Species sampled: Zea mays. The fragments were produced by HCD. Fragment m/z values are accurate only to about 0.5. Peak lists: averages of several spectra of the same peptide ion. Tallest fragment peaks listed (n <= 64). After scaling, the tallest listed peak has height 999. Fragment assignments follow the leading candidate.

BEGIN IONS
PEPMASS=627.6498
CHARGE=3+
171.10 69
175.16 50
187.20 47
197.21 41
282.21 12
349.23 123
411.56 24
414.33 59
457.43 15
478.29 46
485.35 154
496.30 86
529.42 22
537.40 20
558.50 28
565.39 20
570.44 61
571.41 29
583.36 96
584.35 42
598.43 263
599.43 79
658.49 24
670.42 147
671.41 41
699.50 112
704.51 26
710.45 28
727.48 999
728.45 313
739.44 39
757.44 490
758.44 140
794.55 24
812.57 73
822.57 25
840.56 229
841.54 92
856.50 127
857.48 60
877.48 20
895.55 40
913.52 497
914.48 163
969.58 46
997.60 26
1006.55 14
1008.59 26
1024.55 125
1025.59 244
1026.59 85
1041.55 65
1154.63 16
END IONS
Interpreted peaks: 349.23 = y3 +SDK, 175.16 = y3++, 496.30 = y4 +F, 583.36 = y5 +S, 670.42 = y6 +S, 757.44 = y7 +S, 856.50 = y8 +V, 913.52 = y9 +G, 1041.55 = y10 +Q, 1154.63 = y11 +L, 414.33 = b3 +RQE, 485.35 = b4 +A, 598.43 = b5 +L, 727.48 = b6 +E, 840.56 = b7 +L, 1025.59 = b9 +QG, 478.29 = y4-H2O, 565.39 = y5-H2O, 739.44 = y7-H2O, 895.55 = y9-H2O, 1024.55 = y10-NH3, 710.45 = b6-NH3, 822.57 = b7-H2O, 1008.59 = b9-NH3, 570.44 = a5, 812.57 = a7, 584.35 = y5 isotope, 599.43 = b5 isotope, 671.41 = y6 isotope, 728.45 = b6 isotope, 758.44 = y7 isotope, 841.54 = b7 isotope, 857.48 = y8 isotope, 914.48 = y9 isotope, 1026.59 = b9 isotope
Match: RQEALELQGVSSSFSDK
Match probability: 0.99
Modifications: none; Molecular formula: C79H129N23O30